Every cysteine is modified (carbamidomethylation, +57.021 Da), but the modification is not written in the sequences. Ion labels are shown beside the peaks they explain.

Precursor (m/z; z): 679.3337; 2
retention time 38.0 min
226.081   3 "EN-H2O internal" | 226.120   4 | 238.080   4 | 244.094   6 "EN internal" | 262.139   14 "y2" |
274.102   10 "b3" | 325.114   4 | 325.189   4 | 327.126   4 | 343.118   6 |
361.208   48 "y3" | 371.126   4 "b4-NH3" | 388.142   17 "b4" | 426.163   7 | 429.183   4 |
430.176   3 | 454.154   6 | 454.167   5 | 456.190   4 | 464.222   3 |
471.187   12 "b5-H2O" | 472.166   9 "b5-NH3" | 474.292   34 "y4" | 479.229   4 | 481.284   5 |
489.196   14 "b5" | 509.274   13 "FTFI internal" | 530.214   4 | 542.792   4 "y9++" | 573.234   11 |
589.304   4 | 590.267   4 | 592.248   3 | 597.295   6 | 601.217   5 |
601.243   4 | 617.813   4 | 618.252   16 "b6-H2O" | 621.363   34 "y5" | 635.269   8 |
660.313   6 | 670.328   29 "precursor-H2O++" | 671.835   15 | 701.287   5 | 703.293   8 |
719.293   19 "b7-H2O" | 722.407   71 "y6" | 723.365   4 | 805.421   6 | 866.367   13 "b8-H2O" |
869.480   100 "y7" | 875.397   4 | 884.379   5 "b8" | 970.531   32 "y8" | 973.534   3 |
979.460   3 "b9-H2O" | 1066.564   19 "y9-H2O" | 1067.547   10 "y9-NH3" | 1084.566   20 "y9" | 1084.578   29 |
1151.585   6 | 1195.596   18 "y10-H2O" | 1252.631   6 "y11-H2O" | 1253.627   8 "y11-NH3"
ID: SGENTFTFIVDK
Est. probability: 0.99
Theoretical neutral mass: 1356.6561 Da; Error: -2.4 ppm; Backbone bonds with an ion: 8 of 11; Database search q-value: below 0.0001

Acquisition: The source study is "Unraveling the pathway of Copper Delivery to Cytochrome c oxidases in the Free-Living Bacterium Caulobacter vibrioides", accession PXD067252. The sample originates from Caulobacter vibrioides NA1000. Sample details: strain: NA1000; material: whole cells. The protease here was trypsin. MS/MS acquired on timsTOF Pro.